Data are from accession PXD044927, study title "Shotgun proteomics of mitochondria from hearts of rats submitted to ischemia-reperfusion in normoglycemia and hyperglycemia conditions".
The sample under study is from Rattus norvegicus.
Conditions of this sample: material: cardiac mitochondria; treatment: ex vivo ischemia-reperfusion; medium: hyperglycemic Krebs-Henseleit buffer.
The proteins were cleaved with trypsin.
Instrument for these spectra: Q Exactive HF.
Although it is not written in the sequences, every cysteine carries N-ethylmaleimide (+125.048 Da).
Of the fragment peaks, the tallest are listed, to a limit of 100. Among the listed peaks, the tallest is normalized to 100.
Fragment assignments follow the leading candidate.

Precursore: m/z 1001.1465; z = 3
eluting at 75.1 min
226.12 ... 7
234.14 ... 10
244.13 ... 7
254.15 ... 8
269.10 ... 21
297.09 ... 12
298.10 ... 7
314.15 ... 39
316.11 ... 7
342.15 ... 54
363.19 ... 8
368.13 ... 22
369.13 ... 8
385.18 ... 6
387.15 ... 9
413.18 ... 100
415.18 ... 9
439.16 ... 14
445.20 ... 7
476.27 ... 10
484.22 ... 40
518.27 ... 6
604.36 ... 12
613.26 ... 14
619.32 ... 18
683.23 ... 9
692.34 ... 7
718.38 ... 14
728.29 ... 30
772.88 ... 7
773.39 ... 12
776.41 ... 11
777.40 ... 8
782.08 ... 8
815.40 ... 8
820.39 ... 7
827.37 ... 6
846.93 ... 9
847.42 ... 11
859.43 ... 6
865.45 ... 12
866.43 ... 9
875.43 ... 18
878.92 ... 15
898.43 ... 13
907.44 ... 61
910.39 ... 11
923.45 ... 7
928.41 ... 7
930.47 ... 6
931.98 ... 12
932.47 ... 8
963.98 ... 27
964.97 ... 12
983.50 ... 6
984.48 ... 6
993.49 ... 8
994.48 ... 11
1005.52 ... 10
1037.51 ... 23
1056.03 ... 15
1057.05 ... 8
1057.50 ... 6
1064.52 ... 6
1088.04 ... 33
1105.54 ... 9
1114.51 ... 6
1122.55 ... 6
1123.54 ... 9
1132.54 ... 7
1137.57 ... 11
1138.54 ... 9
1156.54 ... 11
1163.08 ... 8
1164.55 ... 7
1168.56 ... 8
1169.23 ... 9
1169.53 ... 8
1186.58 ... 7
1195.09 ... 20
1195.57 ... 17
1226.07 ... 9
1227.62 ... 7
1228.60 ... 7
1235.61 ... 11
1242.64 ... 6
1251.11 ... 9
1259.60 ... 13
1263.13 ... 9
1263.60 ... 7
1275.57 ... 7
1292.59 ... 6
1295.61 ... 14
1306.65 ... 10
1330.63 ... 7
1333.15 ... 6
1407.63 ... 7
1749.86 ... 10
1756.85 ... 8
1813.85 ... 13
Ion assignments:
y2	234.14
y3	363.19
y4	476.27
y5	604.36
y7	776.41
y8	923.45
y9	994.48
y10	1122.55
y11	1235.61
y12	1306.65
y14++	772.88
y16	1756.85
y16++	878.92
y17	1813.85
y17++	907.44
y18++	963.98
y19++	1037.51
y20++	1088.04
y21++	1137.57
y22++	1195.09
y23++	1259.60
y25++	1330.63
b2	342.15
b3	413.18
b4	484.22
b5	613.26
b6	728.29
b7	827.37
b8	928.41
b23++	1263.60
y10-NH3	1105.54
y17-CH4SO	1749.86
y17-CH4SO++	875.43
y17-H2O++	898.43
y18-CH4SO++	931.98
y19-CH4SO++	1005.52
y20-CH4SO++	1056.03
y22-CH4SO++	1163.08
y22-NH3++	1186.58
y23-NH3++	1251.11
b8-H2O	910.39
a2	314.15
a3	385.18
int(DK)	244.13
int(AED-H2O)	298.10
int(AED)	316.11
int(AAED)	387.15
int(AEDV)	415.18
y14++ isotope	773.39
Top candidate: CLAAEDVTFIGPDTHAIQAM(ox)GDKIESK - firm
Theoretical neutral mass: 3000.4209 Da; Mass error: -1.1 ppm; Backbone bonds with an ion: 21 of 26; Stretches of unproven order: C1-L2, P12-D13, T14-H15, G21-D22, S26-K27